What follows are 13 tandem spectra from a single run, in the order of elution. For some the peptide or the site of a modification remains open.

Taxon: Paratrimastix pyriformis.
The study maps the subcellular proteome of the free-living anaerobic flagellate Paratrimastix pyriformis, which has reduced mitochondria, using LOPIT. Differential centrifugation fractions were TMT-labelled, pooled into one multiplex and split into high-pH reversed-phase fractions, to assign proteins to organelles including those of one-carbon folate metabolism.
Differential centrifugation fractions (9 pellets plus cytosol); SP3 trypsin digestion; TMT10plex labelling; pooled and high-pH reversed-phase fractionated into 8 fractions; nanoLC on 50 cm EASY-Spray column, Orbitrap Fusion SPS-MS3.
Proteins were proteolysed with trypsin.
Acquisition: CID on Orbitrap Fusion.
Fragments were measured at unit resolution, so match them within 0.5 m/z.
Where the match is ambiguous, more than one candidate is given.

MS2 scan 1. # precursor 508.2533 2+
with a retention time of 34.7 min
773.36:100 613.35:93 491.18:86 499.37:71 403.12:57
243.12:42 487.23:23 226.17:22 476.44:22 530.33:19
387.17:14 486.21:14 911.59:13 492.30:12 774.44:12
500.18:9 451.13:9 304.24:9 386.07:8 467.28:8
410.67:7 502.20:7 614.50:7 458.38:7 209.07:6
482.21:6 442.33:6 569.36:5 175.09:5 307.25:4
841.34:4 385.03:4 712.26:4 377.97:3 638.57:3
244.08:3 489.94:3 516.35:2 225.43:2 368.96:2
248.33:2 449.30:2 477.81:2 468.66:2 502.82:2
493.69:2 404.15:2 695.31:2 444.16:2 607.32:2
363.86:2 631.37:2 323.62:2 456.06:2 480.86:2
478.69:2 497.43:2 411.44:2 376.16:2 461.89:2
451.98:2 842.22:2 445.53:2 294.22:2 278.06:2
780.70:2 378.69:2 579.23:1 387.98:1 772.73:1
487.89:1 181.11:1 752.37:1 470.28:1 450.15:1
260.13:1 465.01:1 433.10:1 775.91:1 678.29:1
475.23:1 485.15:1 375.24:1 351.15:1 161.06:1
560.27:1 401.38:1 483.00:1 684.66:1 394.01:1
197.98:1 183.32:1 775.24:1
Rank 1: NQC(+57.02)PIVER
Match probability: 0.99
Taxon: Paratrimastix pyriformis
Fragment annotation: 175.09 = y1 | 226.17 = b2-NH3 | 243.12 = b2 | 304.24 = y2 | 385.03 = b3-H2O | 386.07 = b3-NH3 | 387.17 = y6²⁺ | 403.12 = b3 | 404.15 = b3 M+1 | 451.13 = y7²⁺ | 482.21 = b4-H2O | 499.37 = p-H2O²⁺ | 516.35 = y4 | 613.35 = y5 | 614.50 = y5 M+1 | 695.31 = b6-NH3 | 712.26 = b6 | 773.36 = y6 | 774.44 = y6 M+1 | 841.34 = b7 | 842.22 = b7 M+1

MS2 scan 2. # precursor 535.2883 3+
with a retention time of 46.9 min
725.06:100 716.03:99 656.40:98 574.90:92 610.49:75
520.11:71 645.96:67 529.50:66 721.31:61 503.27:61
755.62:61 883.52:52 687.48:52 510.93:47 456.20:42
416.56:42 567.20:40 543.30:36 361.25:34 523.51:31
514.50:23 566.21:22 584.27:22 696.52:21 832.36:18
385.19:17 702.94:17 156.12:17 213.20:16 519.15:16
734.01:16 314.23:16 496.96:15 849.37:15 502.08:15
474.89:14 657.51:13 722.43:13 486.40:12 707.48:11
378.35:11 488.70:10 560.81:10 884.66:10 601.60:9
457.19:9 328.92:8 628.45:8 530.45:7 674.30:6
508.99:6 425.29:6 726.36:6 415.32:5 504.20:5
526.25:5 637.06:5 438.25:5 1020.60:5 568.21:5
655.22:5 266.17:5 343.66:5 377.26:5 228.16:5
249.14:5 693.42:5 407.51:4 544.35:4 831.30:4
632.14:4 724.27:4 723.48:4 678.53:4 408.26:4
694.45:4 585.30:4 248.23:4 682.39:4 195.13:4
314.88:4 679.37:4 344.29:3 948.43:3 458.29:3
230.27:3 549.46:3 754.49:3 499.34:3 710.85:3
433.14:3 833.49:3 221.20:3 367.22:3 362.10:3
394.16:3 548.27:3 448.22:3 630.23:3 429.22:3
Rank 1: (+229.16)-NAAGLVQHQAATGH
Match probability: 0.99
Taxon: Paratrimastix pyriformis
Termini: one end was not made by the enzyme
Fragment annotation: 156.12 = y1 | 195.13 = y2-H2O | 213.20 = y2 | 314.23 = y3 | 328.92 = b5²⁺ | 344.29 = b1 | 361.25 = y7²⁺ | 378.35 = b6²⁺ | 385.19 = y4 | 415.32 = b2 | 425.29 = y8²⁺ | 438.25 = y5-H2O | 456.20 = y5 | 457.19 = y5 M+1 | 474.89 = y9²⁺ | 486.40 = b3 | 510.93 = b8²⁺ | 526.25 = b4-NH3 | 529.50 = p-H2O³⁺ | 543.30 = b4 | 544.35 = b4 M+1 | 574.90 = b9²⁺ | 584.27 = y6 | 585.30 = y6 M+1 | 610.49 = b10²⁺ | 645.96 = b11²⁺ | 656.40 = b5 | 657.51 = b5 M+1 | 687.48 = b12-H2O²⁺ | 696.52 = b12²⁺ | 716.03 = b13-H2O²⁺ | 721.31 = y7 | 722.43 = y7 M+1 | 725.06 = b13²⁺ | 832.36 = y8-NH3 | 833.49 = y8-NH3 M+1 | 849.37 = y8 | 883.52 = b7 | 884.66 = b7 M+1 | 948.43 = y9 | 1020.60 = b8

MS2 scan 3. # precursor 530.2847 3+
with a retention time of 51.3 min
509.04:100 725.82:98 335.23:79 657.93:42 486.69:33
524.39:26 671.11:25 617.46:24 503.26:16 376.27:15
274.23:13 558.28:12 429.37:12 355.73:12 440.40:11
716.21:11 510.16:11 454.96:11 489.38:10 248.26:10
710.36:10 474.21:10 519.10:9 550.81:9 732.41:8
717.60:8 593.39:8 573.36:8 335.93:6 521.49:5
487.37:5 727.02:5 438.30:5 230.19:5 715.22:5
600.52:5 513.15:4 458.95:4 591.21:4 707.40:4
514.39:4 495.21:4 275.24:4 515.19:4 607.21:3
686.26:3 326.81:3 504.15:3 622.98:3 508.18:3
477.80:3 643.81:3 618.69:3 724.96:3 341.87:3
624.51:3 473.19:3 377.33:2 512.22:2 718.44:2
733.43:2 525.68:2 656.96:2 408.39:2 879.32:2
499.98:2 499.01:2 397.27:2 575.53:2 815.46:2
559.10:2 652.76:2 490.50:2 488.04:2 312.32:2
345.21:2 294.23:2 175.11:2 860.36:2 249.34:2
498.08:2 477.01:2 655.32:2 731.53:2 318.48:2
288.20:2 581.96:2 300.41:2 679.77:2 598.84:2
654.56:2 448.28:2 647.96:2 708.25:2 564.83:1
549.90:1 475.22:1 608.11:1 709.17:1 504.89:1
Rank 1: (+229.16)-DEVHM(+15.99)N(+0.98)QIK(+229.16)
Match probability: 0.98
Taxon: Paratrimastix pyriformis
Fragment annotation: 355.73 = b4²⁺ | 376.27 = y1 | 377.33 = y1 M+1 | 429.37 = b5²⁺ | 440.40 = y5²⁺ | 474.21 = b2 | 475.22 = b2 M+1 | 486.69 = b6²⁺ | 489.38 = y2 | 490.50 = y2 M+1 | 509.04 = y6²⁺ | 524.39 = p-H2O³⁺ | 550.81 = b7²⁺ | 558.28 = y7²⁺ | 573.36 = b3 | 617.46 = y3 | 622.98 = y8²⁺ | 710.36 = b4 | 732.41 = y4 | 733.43 = y4 M+1

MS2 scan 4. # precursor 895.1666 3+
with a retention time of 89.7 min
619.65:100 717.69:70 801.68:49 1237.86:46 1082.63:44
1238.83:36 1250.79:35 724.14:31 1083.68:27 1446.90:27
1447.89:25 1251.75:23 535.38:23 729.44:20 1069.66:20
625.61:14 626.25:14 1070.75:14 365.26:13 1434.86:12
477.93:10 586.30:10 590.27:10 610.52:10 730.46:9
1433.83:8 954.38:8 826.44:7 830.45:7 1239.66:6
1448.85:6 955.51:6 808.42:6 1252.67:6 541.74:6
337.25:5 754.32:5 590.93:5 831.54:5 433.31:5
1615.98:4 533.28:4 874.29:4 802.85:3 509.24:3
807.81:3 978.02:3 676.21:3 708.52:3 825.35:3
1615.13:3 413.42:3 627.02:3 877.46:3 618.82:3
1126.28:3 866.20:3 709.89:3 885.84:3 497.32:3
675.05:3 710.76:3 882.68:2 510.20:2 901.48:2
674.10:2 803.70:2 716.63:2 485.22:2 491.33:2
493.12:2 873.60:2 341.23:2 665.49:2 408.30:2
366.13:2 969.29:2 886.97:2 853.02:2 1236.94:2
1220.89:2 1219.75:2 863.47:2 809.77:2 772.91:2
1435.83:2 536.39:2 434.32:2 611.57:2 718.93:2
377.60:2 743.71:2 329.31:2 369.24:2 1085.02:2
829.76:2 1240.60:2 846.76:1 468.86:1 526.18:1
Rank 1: (+229.16)-PSATPAAEQPAPVPAPAATPQAGK(+229.16)
Match probability: 0.99
Taxon: Paratrimastix pyriformis
Fragment annotation: 365.26 = y5²⁺ | 433.31 = y2 | 434.32 = y2 M+1 | 477.93 = b8²⁺ or y8-H2O²⁺ | 485.22 = b3 | 535.38 = y9²⁺ | 586.30 = b4 | 619.65 = y11²⁺ | 717.69 = y13²⁺ | 724.14 = b13²⁺ | 729.44 = y5 | 730.46 = y5 M+1 | 801.68 = y15²⁺ | 830.45 = y6 | 831.54 = y6 M+1 | 901.48 = y7 | 1069.66 = y9 | 1070.75 = y9 M+1 | 1082.63 = b9 | 1083.68 = b9 M+1 | 1126.28 = b22²⁺ | 1237.86 = y11 | 1238.83 = y11 M+1 | 1250.79 = b11 | 1251.75 = b11 M+1 | 1433.83 = y13 | 1446.90 = b13 | 1447.89 = b13 M+1

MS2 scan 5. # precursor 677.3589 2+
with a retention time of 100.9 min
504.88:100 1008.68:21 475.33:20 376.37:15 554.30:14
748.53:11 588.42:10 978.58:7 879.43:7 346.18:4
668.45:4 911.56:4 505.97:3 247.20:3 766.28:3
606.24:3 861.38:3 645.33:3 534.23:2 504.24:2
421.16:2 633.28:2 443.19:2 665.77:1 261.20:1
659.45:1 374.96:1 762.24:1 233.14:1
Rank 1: MDVPYC(+57.02)IVK(+229.16)
Match probability: 0.99
Taxon: Paratrimastix pyriformis
Fragment annotation: 247.20 = b2 | 346.18 = b3 | 376.37 = y1 | 443.19 = b4 | 475.33 = y2 | 504.88 = y6²⁺ | 554.30 = y7²⁺ | 588.42 = y3 | 606.24 = b5 | 668.45 = p-H2O²⁺ | 748.53 = y4 | 766.28 = b6 | 861.38 = b7-H2O | 879.43 = b7 | 911.56 = y5 | 978.58 = b8 | 1008.68 = y6

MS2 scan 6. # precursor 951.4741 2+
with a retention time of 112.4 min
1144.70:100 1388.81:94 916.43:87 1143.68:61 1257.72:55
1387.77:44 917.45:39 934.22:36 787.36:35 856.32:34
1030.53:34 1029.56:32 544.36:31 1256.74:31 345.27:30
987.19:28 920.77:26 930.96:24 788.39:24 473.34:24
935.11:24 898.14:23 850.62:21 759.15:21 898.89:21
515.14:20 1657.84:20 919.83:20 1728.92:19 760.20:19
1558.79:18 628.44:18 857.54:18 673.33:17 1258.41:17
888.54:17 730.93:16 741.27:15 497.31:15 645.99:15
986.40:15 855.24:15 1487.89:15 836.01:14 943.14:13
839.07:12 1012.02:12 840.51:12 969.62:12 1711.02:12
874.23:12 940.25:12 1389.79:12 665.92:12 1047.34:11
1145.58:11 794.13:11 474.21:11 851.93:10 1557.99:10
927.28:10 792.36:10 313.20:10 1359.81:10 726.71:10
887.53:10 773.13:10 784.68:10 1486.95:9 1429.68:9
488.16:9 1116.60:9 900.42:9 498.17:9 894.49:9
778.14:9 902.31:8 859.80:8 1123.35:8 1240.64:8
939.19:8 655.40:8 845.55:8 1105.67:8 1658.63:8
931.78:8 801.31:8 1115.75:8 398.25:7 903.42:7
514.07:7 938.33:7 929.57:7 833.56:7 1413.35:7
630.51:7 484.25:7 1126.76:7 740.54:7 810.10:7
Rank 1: SDVGGVMLNIENEAQVAR
Match probability: 0.99
Taxon: Paratrimastix pyriformis
Fragment annotation: 345.27 = y3 | 398.25 = b5-H2O | 473.34 = y4 | 497.31 = b6-H2O | 544.36 = y5 | 655.40 = y6-H2O | 673.33 = y6 | 787.36 = y7 | 845.55 = a9 | 850.62 = y16²⁺ | 916.43 = y8 | 917.45 = y8 M+1 | 986.40 = b10 | 1029.56 = y9 | 1115.75 = b11 | 1143.68 = y10 | 1256.74 = y11 | 1387.77 = y12 | 1429.68 = b14 | 1486.95 = y13

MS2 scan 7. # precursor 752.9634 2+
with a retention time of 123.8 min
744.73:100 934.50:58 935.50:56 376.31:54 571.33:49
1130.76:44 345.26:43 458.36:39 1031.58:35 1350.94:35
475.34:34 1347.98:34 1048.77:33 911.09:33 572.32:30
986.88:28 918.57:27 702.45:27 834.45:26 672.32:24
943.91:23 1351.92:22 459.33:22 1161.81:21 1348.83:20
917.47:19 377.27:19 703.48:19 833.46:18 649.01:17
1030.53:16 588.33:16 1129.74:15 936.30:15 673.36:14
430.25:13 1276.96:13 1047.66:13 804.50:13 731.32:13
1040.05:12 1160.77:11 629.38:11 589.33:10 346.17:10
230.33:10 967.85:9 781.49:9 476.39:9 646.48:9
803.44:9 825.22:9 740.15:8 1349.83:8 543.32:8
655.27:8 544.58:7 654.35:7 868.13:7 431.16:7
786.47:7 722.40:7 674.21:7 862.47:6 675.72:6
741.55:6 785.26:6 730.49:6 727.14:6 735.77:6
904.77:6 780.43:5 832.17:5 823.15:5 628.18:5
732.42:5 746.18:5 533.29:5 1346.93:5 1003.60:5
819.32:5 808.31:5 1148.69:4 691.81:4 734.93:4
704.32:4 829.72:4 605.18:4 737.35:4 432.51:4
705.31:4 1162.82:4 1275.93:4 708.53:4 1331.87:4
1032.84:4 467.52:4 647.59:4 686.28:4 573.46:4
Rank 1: (+229.16)-DLITMNLVK(+229.16)
Match probability: 0.99
Taxon: Paratrimastix pyriformis
Termini: one end was not made by the enzyme
Fragment annotation: 345.26 = b1 | 376.31 = y1 | 377.27 = y1 M+1 | 430.25 = a2 | 458.36 = b2 | 475.34 = y2 | 476.39 = y2 M+1 | 543.32 = a3 | 571.33 = b3 | 588.33 = y3 | 654.35 = b4-H2O | 672.32 = b4 | 673.36 = b4 M+1 | 702.45 = y4 | 803.44 = b5 | 833.46 = y5 | 917.47 = b6 | 934.50 = y6 | 1030.53 = b7 | 1047.66 = y7 | 1129.74 = b8 | 1160.77 = y8

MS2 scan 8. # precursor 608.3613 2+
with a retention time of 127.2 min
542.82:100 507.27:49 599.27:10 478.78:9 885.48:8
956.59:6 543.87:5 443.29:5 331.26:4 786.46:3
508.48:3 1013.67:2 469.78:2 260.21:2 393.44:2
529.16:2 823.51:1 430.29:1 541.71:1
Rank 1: (+229.16)-TVVEQVAGAL
Match probability: 0.90
Taxon: Paratrimastix pyriformis
Termini: one end was not made by the enzyme
Fragment annotation: 260.21 = y3 | 599.27 = p-H2O²⁺ | 956.59 = b7 | 1013.67 = b8

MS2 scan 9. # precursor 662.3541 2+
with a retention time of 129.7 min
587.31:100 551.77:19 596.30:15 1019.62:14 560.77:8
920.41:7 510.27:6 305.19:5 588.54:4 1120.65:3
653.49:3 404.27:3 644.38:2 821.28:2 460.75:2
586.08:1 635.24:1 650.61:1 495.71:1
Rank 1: (+229.16)-DTIDFVVTAN
Match probability: 0.90
Termini: one end was not made by the enzyme
Fragment annotation: 305.19 = y3 | 404.27 = y4 | 653.49 = p-H2O²⁺ | 920.41 = b6 | 1019.62 = b7 | 1120.65 = b8

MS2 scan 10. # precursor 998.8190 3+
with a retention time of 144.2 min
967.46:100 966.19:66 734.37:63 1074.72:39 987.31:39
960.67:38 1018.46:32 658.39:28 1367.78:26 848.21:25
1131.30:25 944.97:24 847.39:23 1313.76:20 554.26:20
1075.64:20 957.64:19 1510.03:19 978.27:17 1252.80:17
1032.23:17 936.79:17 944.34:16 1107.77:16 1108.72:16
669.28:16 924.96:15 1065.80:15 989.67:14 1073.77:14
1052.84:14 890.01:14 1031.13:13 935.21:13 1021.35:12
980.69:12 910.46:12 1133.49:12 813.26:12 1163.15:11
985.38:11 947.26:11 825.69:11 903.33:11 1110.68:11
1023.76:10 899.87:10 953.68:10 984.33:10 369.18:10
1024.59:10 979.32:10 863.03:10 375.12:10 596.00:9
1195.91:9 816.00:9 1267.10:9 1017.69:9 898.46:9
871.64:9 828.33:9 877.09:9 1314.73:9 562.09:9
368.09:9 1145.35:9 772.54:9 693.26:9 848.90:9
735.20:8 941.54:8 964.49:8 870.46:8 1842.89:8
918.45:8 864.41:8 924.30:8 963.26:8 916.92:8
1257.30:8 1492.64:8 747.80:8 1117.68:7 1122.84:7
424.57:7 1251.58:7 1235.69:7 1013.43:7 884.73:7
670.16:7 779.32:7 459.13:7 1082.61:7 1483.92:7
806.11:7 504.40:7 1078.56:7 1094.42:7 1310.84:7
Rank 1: (+229.16)-DLAELGEC(+57.02)SYDQGGYFIIN(+0.98)GGEK(+229.16)
Match probability: 0.95
Taxon: Paratrimastix pyriformis
Fragment annotation: 424.57 = y6²⁺ | 658.39 = b4 | 693.26 = y11²⁺ | 734.37 = y5 | 735.20 = y5 M+1 | 825.69 = b13-H2O²⁺ | 863.03 = b14²⁺ | 957.64 = b7 | 960.67 = y7 | 1065.80 = b17-H2O²⁺ | 1074.72 = b17²⁺ | 1107.77 = y8 | 1117.68 = b8 | 1131.30 = b18²⁺ | 1252.80 = y9-H2O | 1310.84 = y10-NH3 | 1367.78 = b10

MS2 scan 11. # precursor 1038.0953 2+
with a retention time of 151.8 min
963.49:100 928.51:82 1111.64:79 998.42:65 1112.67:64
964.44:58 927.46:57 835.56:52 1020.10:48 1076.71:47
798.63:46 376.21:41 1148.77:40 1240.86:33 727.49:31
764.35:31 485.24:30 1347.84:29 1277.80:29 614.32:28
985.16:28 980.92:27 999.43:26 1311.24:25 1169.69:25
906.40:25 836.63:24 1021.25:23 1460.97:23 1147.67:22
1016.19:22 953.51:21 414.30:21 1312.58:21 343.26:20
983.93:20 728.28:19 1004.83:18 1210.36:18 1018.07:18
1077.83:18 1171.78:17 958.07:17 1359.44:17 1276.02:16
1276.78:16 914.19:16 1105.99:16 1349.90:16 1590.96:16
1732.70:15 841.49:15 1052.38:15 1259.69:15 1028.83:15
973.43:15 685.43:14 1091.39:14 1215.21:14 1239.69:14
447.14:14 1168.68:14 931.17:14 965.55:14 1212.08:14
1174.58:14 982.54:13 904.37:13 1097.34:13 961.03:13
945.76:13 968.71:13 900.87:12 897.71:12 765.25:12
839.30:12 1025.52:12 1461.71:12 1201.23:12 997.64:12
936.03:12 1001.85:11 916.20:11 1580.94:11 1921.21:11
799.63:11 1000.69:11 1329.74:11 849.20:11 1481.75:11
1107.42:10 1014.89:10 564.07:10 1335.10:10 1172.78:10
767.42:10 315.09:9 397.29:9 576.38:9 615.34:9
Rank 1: (+229.16)-LAAELAEALGAASTEAK(+229.16) as its M+1 isotope
Match probability: 0.99
Taxon: Paratrimastix pyriformis
Fragment annotation: 315.09 = a1 | 343.26 = b1 | 376.21 = y1 | 414.30 = b2 | 447.14 = y2 | 485.24 = b3 | 576.38 = y3 | 614.32 = b4 | 615.34 = b4 M+1 | 727.49 = b5 | 764.35 = y5 | 765.25 = y5 M+1 | 798.63 = b6 | 799.63 = b6 M+1 | 835.56 = y6 | 836.63 = y6 M+1 | 906.40 = y7 | 927.46 = b7 | 963.49 = y8 | 964.44 = y8 M+1 | 998.42 = b8 | 999.43 = b8 M+1 | 1028.83 = p-H2O²⁺ | 1076.71 = y9 | 1077.83 = y9 M+1 | 1111.64 = b9 | 1112.67 = b9 M+1 | 1147.67 = y10 | 1168.68 = b10 | 1239.69 = b11 | 1259.69 = y11-NH3 | 1329.74 = y12-H2O | 1347.84 = y12 | 1460.97 = y13

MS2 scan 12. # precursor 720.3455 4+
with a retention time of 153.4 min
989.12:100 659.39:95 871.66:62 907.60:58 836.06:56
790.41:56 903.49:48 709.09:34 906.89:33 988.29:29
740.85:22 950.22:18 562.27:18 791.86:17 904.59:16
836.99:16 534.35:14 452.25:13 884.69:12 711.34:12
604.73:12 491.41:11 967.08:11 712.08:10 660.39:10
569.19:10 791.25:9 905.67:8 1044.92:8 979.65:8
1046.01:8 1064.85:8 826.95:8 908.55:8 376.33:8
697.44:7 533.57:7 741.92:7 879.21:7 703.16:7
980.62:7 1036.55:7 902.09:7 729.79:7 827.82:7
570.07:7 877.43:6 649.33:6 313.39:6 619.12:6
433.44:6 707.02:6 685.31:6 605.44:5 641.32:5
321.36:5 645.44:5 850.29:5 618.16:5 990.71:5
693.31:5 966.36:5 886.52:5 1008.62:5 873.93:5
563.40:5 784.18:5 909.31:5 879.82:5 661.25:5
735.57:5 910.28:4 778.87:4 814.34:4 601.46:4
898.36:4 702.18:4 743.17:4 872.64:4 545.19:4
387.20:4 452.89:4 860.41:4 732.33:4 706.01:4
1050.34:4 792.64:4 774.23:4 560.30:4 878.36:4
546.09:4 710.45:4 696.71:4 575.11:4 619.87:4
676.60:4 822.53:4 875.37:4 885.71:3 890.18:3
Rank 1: no peptide assigned

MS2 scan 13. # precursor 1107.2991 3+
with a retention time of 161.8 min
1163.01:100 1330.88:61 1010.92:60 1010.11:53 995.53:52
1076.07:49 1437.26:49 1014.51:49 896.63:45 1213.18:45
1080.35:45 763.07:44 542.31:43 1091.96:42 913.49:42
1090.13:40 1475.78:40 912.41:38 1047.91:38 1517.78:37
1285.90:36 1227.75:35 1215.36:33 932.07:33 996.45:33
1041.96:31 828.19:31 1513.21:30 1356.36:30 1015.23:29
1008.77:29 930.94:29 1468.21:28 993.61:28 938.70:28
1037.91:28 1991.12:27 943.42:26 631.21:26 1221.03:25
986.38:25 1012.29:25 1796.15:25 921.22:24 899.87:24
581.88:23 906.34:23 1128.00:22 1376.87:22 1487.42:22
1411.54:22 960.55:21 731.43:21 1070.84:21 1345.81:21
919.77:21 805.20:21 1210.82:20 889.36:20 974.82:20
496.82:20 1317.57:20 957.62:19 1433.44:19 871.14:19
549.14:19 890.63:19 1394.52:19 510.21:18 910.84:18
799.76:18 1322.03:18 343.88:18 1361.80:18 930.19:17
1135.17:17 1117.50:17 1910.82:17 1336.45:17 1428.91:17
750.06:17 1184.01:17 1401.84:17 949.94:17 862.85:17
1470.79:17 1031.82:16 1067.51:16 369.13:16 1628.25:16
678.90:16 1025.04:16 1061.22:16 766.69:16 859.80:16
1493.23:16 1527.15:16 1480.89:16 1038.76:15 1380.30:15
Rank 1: (+229.16)-LTLGLPAPVAPAPVTPANPDAITPQ(+0.98)ATLNLR
Match probability: 0.50
Lower-ranked matches: (+229.16)-LTLGLPAPVAPAPVTPANPDAITPQATLN(+0.98)LR (0.35)
The peaks do not settle the modification site.
Taxon: Paratrimastix pyriformis
Fragment annotation (top candidate): 763.07 = y14²⁺ | 913.49 = y8 | 995.53 = y19²⁺ | 1014.51 = y9 | 1091.96 = b9 | 1163.01 = b10 | 1213.18 = y24²⁺ | 1317.57 = b25²⁺ | 1330.88 = b12 | 1394.52 = b27-H2O²⁺ | 1527.15 = b14 | 1796.15 = b17